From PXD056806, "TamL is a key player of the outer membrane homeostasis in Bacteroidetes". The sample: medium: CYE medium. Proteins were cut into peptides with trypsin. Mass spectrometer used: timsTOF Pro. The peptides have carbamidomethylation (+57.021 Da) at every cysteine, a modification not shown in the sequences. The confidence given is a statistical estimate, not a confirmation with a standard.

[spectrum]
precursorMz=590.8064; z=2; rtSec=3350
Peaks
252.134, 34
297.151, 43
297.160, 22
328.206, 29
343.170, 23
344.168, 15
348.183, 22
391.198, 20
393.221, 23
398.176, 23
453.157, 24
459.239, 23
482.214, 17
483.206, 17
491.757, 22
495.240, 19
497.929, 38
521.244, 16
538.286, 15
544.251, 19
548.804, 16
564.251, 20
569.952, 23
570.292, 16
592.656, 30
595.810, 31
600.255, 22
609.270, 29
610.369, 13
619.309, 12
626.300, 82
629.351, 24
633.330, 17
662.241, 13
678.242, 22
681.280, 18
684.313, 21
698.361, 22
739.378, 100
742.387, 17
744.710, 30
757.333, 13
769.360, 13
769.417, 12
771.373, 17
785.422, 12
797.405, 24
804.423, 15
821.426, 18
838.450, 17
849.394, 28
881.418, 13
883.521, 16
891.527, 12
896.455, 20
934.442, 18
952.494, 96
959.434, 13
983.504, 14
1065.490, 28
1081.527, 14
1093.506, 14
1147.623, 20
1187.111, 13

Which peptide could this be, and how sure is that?
VENVLMFNSK
Match confidence: secure

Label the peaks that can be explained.
- 348.183: y3
- 538.286: b5-NH3
- 609.270: y5-NH3
- 626.300: y5
- 739.378: y6
- 821.426: y7-NH3
- 838.450: y7
- 952.494: y8
- 1081.527: y9

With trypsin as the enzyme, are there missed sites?
Zero missed sites.

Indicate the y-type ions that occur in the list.
y3, y5, y6, y7, y8 and y9.

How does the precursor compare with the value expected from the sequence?
Calculated m/z: 590.8052; error: +2.1 ppm.

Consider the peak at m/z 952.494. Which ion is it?
You are looking at y8 at m/z 952.494, which corresponds to the last 8 residues (NVLMFNSK), charge 1+.